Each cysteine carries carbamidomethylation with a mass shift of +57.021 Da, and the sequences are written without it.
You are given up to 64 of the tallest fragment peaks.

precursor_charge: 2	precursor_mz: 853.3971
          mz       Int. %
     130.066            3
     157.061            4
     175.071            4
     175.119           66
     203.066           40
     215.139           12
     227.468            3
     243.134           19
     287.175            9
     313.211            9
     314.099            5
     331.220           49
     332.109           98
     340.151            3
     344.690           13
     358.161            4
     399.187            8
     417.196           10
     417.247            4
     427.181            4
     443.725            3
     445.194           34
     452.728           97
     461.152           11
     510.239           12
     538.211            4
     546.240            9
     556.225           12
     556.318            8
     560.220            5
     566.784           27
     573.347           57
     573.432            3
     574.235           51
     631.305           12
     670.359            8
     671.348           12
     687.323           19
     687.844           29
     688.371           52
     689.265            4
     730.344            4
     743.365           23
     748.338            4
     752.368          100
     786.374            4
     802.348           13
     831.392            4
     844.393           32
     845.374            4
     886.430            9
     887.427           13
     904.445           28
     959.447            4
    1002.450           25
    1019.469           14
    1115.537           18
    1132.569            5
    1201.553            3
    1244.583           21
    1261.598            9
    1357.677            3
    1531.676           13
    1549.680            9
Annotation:
| m/z | ion |
|---|---|
| 175.071 | a2 |
| 175.119 | y1 |
| 203.066 | b2 |
| 215.139 | int. EI-CO |
| 243.134 | int. EI |
| 313.211 | y2-H2O |
| 314.099 | b3-H2O |
| 331.220 | y2 |
| 332.109 | b3 |
| 340.151 | int. DEI-H2O |
| 358.161 | int. DEI |
| 417.196 | a4 |
| 427.181 | b4-H2O |
| 443.725 | y7-H2O²⁺ |
| 445.194 | b4 |
| 452.728 | y7²⁺ |
| 510.239 | y8²⁺ |
| 546.240 | a5 |
| 556.225 | b5-H2O |
| 556.318 | y4-NH3 |
| 566.784 | y9²⁺ |
| 573.347 | y4 |
| 574.235 | b5 |
| 631.305 | y10²⁺ |
| 670.359 | y5-H2O |
| 671.348 | y5-NH3 |
| 687.323 | b6 |
| 687.844 | y11²⁺ |
| 688.371 | y5 |
| 743.365 | y12-H2O²⁺ |
| 752.368 | y12²⁺ |
| 786.374 | y6-NH3 |
| 802.348 | b7 |
| 844.393 | p-H2O²⁺ |
| 886.430 | y7-H2O |
| 887.427 | y7-NH3 |
| 904.445 | y7 |
| 1002.450 | y8-NH3 |
| 1019.469 | y8 |
| 1115.537 | y9-NH3 |
| 1132.569 | y9 |
| 1244.583 | y10-NH3 |
| 1261.598 | y10 |
| 1531.676 | b13 |
Leading candidate: SDEIEIDTDDLERR [99%]
Molecular formula: C68H112N20O31; Backbone bonds with an ion: 10 of 13; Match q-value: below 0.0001; Protein match: Ribosome-recycling factor (frr, A1B966); Protein's organism: Paracoccus denitrificans

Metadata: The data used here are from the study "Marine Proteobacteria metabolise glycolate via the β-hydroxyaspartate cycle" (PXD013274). Organism of origin: Paracoccus denitrificans PD1222. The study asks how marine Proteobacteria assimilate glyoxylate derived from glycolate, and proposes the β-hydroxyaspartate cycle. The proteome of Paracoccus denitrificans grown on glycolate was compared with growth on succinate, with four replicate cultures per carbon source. The sample: strain: PD1222; material: cells; time: mid-exponential phase; extract: SDS lysate, tryptic peptides (SP3). Peptides were produced with trypsin as the protease. The mass spectrometer was Q Exactive.